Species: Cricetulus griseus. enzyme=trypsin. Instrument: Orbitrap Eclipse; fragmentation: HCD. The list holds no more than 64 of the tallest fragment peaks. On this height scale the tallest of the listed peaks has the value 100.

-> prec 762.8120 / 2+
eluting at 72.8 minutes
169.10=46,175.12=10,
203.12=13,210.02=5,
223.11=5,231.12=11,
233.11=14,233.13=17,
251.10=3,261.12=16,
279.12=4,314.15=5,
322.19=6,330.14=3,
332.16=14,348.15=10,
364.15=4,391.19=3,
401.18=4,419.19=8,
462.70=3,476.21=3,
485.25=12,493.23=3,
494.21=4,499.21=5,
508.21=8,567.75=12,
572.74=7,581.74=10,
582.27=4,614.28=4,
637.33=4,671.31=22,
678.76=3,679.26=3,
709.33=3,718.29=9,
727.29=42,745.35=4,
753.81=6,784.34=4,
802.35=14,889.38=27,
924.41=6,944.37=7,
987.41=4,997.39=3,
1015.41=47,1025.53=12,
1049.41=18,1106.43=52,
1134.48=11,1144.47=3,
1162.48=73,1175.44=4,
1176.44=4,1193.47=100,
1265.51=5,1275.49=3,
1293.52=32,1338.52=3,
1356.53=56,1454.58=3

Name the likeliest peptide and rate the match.
APYSGC[Carbamidomethyl]SMGEYFR (99%)

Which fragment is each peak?
169.10 b2, 175.12 y1, 233.13 int PY-CO, 261.12 int PY, 314.15 b3-H2O, 322.19 y2, 330.14 int PYS-H2O, 332.16 b3, 348.15 int PYS, 391.19 a4, 401.18 b4-H2O, 419.19 b4, 476.21 b5, 485.25 y3, 671.31 y5, 718.29 y12-H2O 2+, 727.29 y12 2+, 753.81 precursor-H2O 2+, 784.34 y6-H2O, 802.35 y6, 889.38 y7, 1049.41 y8, 1106.43 y9, 1176.44 y10-NH3, 1193.47 y10, 1338.52 y11-H2O, 1356.53 y11

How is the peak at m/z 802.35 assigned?
Ion y6 is the peak at m/z 802.35: the last 6 residues (MGEYFR), charge 1+.

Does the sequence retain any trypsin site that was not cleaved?
None were missed.